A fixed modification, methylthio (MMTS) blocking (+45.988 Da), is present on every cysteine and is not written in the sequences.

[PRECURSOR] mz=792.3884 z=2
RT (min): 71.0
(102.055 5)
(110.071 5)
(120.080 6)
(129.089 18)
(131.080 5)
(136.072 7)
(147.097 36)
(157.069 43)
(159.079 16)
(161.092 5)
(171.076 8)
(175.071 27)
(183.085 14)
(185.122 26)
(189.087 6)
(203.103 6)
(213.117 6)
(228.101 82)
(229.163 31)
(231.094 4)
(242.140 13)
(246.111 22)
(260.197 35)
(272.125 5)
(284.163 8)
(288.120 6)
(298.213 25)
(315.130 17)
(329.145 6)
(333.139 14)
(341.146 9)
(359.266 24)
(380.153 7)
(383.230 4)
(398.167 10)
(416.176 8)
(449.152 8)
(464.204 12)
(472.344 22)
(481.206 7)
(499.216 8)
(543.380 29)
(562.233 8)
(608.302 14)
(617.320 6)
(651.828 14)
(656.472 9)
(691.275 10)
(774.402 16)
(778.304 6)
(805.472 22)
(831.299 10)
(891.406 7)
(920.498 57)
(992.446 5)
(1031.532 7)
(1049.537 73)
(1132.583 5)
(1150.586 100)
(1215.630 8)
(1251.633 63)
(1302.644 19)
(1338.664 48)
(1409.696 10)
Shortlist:
* SSASTTEDCIALVLK - 0.99
PTMs: only the fixed ones
Chemical formula: C65H114N16O25S2
Cleavages seen: 12 of 14
Protein match: Lactotransferrin (LTF, P02788)
Residues: 391-405
Species: Homo sapiens
Neutral mass: 1582.762 Da
Peptide ends: one end was not made by the enzyme
Peak labels: 1150.586 [y(10)] | 228.101 [b(3)-H2O] | 1049.537 [y(9)] | 1251.633 [y(11)] | 920.498 [y(8)] | 1338.664 [y(12)] | 260.197 [y(2)] | 543.380 [y(5)] | 175.071 [b(2)] | 298.213 [internal IAL] | 359.266 [y(3)] | 246.111 [b(3)] | 805.472 [y(7)] | 472.344 [y(4)] | 315.130 [b(4)-H2O] | 333.139 [b(4)] | 1409.696 [y(13)] | 656.472 [y(6)] | 171.076 [internal ST-H2O] | 416.176 [b(5)-H2O] | 449.152 [internal DCIA] | 1031.532 [y(9)-H2O] | 203.103 [internal TT] | 617.320 [y(11)-H2O++] | 189.087 [internal ST] | 1132.583 [y(10)-H2O] | 102.055 [imm. E] | 161.092 [internal ST-CO]

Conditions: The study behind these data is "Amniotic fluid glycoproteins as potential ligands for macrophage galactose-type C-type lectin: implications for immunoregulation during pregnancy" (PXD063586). Taxonomy: Homo sapiens. Proteolysis was carried out with trypsin. Instrument: Orbitrap Exploris 480.